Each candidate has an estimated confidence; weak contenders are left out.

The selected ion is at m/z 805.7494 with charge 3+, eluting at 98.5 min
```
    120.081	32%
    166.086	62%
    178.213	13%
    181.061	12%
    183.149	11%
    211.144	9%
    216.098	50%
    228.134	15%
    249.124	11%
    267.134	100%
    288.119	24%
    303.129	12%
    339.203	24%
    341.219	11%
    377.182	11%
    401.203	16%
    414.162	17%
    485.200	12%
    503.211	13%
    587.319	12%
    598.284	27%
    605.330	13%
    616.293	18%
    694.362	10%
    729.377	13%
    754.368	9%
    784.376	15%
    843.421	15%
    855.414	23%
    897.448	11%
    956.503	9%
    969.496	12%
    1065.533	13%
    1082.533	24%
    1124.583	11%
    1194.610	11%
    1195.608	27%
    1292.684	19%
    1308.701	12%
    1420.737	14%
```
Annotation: [(120.081, "Imm-F"), (166.086, "y1"), (183.149, "internal PL-CO"), (211.144, "internal PL"), (216.098, "b2"), (228.134, "internal LN"), (249.124, "y2-H2O"), (267.134, "y2"), (288.119, "internal SEA"), (303.129, "b3"), (339.203, "internal PLQ"), (341.219, "internal LLN"), (377.182, "y3-H2O"), (401.203, "internal SEAL"), (414.162, "b4-H2O"), (485.200, "b5-H2O"), (503.211, "b5"), (587.319, "y5-H2O"), (598.284, "b6-H2O"), (605.330, "y5"), (616.293, "b6"), (729.377, "b7"), (843.421, "b8"), (897.448, "b17-NH3 2+"), (956.503, "b9")]
Plausible peptides:
- SQSEALLNITNNGIHFAPLQTF: 0.90
Modifications: none
Monoisotopic mass: 2414.2230 Da
Precursor mass error: +1.4 ppm
Matched intensity: 71%
Cleavages seen: 10 of 21
Source protein: Short/branched chain specific acyl-CoA dehydrogenase, mitochondrial (ACADSB, P45954)
Species: Homo sapiens
Neutral mass: 2414.226 Da
Order not shown by the fragments: S1-Q2, E4-A5, T10-A17, P18-Q20

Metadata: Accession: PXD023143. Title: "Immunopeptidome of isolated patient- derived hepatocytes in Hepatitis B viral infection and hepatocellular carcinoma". Sampled organism(s): Homo sapiens. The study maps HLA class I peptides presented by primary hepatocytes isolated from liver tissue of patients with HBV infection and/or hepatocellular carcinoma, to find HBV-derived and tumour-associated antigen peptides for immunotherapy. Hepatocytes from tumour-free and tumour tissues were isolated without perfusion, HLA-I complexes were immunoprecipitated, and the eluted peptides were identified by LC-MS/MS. A protease was not used on the sample before the peptides were measured. Recorded with HCD fragmentation (instrument: Orbitrap Fusion Lumos).